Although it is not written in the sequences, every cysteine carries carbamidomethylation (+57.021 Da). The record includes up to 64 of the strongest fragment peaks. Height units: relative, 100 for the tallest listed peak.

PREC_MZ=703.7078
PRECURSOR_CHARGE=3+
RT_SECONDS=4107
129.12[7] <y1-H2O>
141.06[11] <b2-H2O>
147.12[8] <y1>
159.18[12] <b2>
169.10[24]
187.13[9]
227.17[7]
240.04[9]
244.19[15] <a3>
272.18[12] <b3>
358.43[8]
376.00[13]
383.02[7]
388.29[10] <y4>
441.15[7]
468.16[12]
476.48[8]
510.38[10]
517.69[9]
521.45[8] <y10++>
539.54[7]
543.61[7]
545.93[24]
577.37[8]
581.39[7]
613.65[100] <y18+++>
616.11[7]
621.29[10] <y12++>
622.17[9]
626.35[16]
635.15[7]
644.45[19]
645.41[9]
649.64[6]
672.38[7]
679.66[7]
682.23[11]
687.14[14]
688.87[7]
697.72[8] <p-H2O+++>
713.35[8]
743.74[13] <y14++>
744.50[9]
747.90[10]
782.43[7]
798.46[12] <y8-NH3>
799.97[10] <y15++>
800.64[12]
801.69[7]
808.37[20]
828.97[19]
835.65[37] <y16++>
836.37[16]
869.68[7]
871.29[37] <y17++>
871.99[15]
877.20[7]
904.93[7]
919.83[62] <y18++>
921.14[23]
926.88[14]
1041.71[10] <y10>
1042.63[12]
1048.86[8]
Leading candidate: TGLPAALDEAEPEKVAEAVAK, probability 0.99
Modified residues: none | Formula: C92H153N23O33 | Matched intensity: 43% | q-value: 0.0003 | Source protein: Lipoyl synthase (lipA, A9W6I4) | Location: 105-125 | Species: Methylorubrum extorquens | Observed mass: 2108.102 Da | Order taken from the database: T1-G2, D8-E9, A10-E11, P12-E17, A18-A20

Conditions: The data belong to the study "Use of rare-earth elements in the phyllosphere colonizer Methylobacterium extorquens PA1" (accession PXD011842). The sample comes from Methylorubrum extorquens PA1. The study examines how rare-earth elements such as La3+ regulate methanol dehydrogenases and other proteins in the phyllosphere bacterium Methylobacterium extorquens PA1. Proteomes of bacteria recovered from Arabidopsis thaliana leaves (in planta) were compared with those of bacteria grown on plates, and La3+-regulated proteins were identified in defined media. The sample: strain: PA1; material: bacterial cells. Cleaved with trypsin. MS/MS on Orbitrap Fusion, fragmentation by HCD. Fragments were measured at unit resolution, so match them within 0.5 m/z.